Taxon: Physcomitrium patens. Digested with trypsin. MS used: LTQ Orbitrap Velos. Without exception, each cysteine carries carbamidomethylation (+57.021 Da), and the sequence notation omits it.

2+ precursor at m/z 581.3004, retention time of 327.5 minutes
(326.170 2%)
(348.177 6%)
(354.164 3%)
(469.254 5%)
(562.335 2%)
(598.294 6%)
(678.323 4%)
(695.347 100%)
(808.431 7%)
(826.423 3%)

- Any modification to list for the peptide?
  Yes, as follows: cyclisation to pyroglutamate on the N-terminus.

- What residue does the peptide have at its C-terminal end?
  R, that is, arginine.

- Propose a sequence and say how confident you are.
  [Gln->pyro-Glu]-QEILPEFFR
Chance of being right: 0.99

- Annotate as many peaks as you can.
  469.254	y3
598.294	y4
695.347	y5
348.177	y5++
808.431	y6
354.164	b3
678.323	y5-NH3
326.170	a3

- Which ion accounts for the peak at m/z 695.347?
  Identity of m/z 695.347: y5 - the last 5 residues (PEFFR), charge 1+.

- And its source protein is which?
  TOG domain-containing protein (LOC112289069, A9RIM7), residues 795 to 803.

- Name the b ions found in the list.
  b3.